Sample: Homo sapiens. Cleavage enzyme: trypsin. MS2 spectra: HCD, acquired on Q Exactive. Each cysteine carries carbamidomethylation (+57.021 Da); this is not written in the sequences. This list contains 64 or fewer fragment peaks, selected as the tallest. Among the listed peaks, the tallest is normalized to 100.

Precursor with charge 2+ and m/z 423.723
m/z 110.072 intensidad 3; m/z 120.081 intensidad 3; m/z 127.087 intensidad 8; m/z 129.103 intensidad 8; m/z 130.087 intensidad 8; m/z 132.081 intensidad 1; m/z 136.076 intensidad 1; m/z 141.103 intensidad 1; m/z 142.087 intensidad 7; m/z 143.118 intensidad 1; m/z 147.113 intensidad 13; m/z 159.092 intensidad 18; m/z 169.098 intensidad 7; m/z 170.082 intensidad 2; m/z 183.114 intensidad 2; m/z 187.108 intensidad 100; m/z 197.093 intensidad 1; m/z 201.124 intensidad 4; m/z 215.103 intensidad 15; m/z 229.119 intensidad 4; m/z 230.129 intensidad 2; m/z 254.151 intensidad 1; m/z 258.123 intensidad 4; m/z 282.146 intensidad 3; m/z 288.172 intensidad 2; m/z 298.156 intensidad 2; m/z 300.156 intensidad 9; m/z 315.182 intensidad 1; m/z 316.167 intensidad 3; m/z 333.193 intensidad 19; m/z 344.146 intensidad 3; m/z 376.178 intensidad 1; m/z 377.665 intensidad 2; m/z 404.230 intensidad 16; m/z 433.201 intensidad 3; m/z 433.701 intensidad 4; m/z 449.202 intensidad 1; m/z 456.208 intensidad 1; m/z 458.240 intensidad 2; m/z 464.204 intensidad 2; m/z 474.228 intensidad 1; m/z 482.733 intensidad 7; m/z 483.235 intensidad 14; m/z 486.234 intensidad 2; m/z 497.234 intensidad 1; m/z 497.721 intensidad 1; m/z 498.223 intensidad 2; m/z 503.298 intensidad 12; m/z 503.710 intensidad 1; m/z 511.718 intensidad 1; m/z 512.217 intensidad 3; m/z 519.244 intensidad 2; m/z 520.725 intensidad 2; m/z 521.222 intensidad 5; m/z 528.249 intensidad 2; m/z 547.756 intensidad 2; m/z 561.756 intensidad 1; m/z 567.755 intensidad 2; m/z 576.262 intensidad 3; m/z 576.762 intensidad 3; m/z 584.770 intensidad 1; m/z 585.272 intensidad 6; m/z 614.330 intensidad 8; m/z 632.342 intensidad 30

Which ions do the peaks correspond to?
147.11 (y1 +K); 333.19 (y2 +W); 404.23 (y3 +A); 503.30 (y4 +V); 632.34 (y5 +E); 215.10 (b2 +DV); 344.15 (b3 +E); 129.10 (y1-H2O); 130.09 (y1-NH3); 315.18 (y2-H2O); 316.17 (y2-NH3); 614.33 (y5-H2O); 197.09 (b2-H2O); 187.11 (a2); 201.12 (VE-CO internal); 229.12 (VE internal); 230.13 (AW-CO internal); 258.12 (AW internal); 282.15 (EVA-H2O internal); 300.16 (EVA internal); 486.23 (EVAW internal); 159.09 (imm. W)

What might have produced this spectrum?
DVEVAWK
Est. probability: 98%

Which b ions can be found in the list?
b2 and b3.